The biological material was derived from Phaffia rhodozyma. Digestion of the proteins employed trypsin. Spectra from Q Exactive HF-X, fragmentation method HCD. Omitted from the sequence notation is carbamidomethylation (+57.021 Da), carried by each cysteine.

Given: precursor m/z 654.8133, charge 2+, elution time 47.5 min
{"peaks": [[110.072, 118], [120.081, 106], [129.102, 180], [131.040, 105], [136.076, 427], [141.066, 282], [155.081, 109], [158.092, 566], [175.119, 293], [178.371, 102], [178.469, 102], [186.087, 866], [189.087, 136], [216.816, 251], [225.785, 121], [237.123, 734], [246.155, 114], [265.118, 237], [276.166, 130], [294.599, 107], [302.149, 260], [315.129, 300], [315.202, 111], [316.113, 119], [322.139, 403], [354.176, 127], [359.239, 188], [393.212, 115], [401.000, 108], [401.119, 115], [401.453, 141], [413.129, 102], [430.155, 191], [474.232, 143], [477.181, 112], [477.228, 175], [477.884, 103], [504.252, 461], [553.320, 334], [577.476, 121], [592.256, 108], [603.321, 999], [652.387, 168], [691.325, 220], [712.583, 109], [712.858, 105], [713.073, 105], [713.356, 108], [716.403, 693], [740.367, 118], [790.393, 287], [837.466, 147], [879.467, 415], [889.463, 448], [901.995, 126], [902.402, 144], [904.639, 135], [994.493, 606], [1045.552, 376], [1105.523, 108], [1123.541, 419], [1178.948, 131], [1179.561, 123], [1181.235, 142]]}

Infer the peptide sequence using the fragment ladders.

The 2+ precursor ion, m/z 654.8133, has neutral mass 1307.612 Da.

y ladder from the C-terminus, baseline water + proton = 19.018:
y1 175.119: +156.101 = R
y2 276.166: +101.047 = T
y4 504.252: +228.086 = perhaps M + P, or N + N (order unknown)
y5 603.321: +99.069 = V
y6 716.403: +113.082 = L/I
y7 879.467: +163.064 = Y
y8 994.493: +115.026 = D
y9 1123.541: +129.048 = E
Mass difference, last y ion to MH+: 185.08 = perhaps A + N, or G + Q (order unknown)

b-ion series, N-terminus onward, starting at 1.007 (a proton):
b2 186.087: +185.080 = perhaps A + N, or G + Q (order unknown)
b3 315.129: +129.042 = E
b4 430.155: +115.026 = D

Putting the steps together: <gap 185.080>EDYLV<gap 228.086>TR. This is not a full sequence. Any L could be I.

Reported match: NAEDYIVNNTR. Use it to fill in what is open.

185.080 = NA (calculated 185.080)
228.086 = NN (calculated 228.086)
Total: 1307.611 Da calculated, 1307.612 Da from the precursor.

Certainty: almost certain
Ion assignments: y1 = 175.119 | y2 = 276.166 | y4 = 504.252 | y5 = 603.321 | y6 = 716.403 | y7 = 879.467 | y8 = 994.493 | y9 = 1123.541 | b2 = 186.087 | b3 = 315.129 | b4 = 430.155 | y9-H2O = 1105.523 | b4-NH3 = 413.129 | a2 = 158.092 | AED internal = 316.113 | Imm-Y = 136.076
Probable second peptide in the scan: TYGVVVVDGSGEK (2+), giving b2 = 265.118 | b3 = 322.139 | y5 = 477.228 | y6 = 592.256 | y7 = 691.325 | y8 = 790.393 | y9 = 889.463 | y11 = 1045.552